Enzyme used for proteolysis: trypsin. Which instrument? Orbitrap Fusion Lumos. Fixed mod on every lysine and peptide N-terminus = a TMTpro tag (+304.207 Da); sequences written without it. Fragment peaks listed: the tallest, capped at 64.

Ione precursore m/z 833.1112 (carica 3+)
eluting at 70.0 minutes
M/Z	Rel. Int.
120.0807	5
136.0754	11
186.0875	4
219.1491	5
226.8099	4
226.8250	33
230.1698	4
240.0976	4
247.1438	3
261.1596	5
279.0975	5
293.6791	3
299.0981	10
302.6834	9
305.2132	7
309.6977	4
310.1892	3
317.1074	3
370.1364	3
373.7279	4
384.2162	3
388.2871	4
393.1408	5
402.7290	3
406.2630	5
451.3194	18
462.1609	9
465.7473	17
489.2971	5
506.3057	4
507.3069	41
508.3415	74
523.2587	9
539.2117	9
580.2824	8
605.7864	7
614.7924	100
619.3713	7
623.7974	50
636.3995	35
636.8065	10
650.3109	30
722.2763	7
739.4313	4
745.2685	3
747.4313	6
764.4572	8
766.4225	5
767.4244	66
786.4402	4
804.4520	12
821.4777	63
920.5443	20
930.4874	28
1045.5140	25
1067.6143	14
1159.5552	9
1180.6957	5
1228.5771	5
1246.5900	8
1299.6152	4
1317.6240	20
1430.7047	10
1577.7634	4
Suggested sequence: TTPYYDNSALFVGQQGK
How sure: 99%
Theoretical neutral mass: 2496.3146 Da
Mass error: -1.1 ppm
Explained intensity: 63%
Cleavages seen: 15 of 16
Order not fixed by the main ion series: P3-Y4
Marked peaks:
m/z 120.0807: immonium F
m/z 136.0754: immonium Y
m/z 186.0875: internal GQ
m/z 219.1491: internal FV-CO
m/z 247.1438: internal FV
m/z 261.1596: internal LF
m/z 279.0975: internal YD
m/z 299.0981: internal DNS-H2O
m/z 305.2132: cleaved tag
m/z 310.1892: y3-NH3(2+)
m/z 317.1074: internal DNS
m/z 393.1408: internal YDN
m/z 402.7290: y5-NH3(2+)
m/z 406.2630: b1
m/z 451.3194: y1
m/z 489.2971: b2-H2O
m/z 507.3069: b2
m/z 508.3415: y2
m/z 539.2117: internal PYYD
m/z 619.3713: y3-NH3
m/z 636.3995: y3
m/z 739.4313: a4
m/z 747.4313: y4-NH3
m/z 764.4572: y4
m/z 767.4244: b4
m/z 804.4520: y5-NH3
m/z 821.4777: y5
m/z 920.5443: y6
m/z 930.4874: b5
m/z 1045.5140: b6
m/z 1067.6143: y7
m/z 1159.5552: b7
m/z 1180.6957: y8
m/z 1228.5771: b8-H2O
m/z 1246.5900: b8
m/z 1299.6152: b9-H2O
m/z 1317.6240: b9
m/z 1430.7047: b10
m/z 1577.7634: b11